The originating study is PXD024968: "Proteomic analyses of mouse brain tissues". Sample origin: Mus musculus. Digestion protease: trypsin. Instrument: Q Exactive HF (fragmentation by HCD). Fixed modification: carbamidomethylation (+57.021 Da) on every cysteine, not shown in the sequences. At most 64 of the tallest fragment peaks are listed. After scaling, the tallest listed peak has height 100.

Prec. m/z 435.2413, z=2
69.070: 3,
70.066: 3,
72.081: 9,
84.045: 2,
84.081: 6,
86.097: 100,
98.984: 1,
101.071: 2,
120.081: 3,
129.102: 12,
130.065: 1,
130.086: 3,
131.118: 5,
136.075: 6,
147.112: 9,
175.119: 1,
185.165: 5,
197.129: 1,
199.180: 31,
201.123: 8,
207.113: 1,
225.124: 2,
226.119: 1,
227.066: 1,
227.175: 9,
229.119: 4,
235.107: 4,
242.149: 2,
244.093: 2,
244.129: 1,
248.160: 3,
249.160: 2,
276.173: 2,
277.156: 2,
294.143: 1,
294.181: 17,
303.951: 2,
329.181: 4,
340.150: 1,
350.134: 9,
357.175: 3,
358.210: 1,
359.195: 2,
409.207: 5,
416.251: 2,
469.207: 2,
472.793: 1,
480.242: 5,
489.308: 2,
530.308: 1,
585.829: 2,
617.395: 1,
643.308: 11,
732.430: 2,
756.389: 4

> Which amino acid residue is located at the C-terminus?
Lysine, written K.

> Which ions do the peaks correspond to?
147.112 -> y1; 294.181 -> y2; 409.207 -> y3; 480.242 -> y4; 643.308 -> y5; 756.389 -> y6; 227.175 -> b2; 129.102 -> y1-H2O; 130.086 -> y1-NH3; 277.156 -> y2-NH3; 199.180 -> a2; 207.113 -> YA-CO internal; 235.107 -> YA internal; 350.134 -> YAD internal; 84.081 -> K-NH3 immonium; 86.097 -> L/I immonium; 120.081 -> F immonium; 136.075 -> Y immonium

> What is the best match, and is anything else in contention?
ILYADFK, confident

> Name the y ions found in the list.
y1, y2, y3, y4, y5 and y6.

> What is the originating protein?
Myosin-2 (Myh2, G3UW82), residues 720 to 726 (not unique: other genes encoding it, 3).

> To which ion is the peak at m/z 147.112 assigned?
The annotation at m/z 147.112 is y1, which stands for the last residue (K), charge 1+.

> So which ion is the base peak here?
The ion L/I immonium accounts for m/z 86.097: the immonium ion of leucine or isoleucine.